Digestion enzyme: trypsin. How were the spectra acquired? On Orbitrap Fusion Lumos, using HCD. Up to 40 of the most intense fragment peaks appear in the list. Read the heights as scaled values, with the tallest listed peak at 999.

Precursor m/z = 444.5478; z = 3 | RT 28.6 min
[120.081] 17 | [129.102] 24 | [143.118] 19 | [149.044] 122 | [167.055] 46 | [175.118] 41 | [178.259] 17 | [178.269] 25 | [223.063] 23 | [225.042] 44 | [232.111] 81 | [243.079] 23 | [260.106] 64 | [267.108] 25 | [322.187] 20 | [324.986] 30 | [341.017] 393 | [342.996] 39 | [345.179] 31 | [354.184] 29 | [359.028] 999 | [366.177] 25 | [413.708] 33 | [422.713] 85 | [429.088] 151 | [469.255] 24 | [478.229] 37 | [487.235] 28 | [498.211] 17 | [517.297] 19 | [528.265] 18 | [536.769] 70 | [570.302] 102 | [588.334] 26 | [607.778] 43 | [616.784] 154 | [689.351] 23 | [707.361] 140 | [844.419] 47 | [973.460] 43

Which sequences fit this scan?
- VC[+57.0215]VEHHTFFR, probability 0.99

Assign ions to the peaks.
616.784 is y9 2+, 707.361 is y5, 570.302 is y4, 422.713 is y6 2+, 232.111 is a2, 536.769 is y8 2+, 260.106 is b2, 844.419 is y6, 607.778 is y9-H2O 2+, 973.460 is y7, 175.118 is y1, 478.229 is y7-H2O 2+, 413.708 is y6-H2O 2+, 345.179 is y5-H2O 2+, 354.184 is y5 2+, 487.235 is y7 2+, 366.177 is int VEH, 469.255 is y3, 689.351 is y5-H2O, 322.187 is y2, 120.081 is F immonium

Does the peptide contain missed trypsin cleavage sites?
It has none.